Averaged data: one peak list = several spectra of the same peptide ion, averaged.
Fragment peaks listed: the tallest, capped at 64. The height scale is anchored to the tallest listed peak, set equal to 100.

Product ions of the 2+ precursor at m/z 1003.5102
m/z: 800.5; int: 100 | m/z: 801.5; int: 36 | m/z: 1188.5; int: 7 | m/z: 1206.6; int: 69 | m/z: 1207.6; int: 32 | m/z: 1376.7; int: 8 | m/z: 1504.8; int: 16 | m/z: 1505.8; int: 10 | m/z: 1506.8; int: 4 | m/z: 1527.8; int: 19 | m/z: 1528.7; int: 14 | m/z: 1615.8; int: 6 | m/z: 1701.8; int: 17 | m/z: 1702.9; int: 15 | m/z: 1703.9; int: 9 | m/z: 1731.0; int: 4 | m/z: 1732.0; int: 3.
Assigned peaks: y7 at 800.5, y13 at 1527.8, b8 at 1206.6, b10 at 1376.7, b11 at 1504.8, b13 at 1731.0, b8-H2O at 1188.5, y7 isotope at 801.5, b8 isotope at 1207.6, b11 isotope at 1505.8, y13 isotope at 1528.7, b13 isotope at 1732.0
Shortlist:
  (itraq8)-SSPWSELDGLQPETR (strong)
PTMs: an iTRAQ 8-plex tag on the N-terminus | Calculated monoisotopic mass: 2005.0059 Da | Bond coverage: 5 of 14

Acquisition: The sample derives from Arabidopsis thaliana. MS2 fragmentation method: CID. Low-resolution MS/MS; allow 0.5 m/z on fragment masses.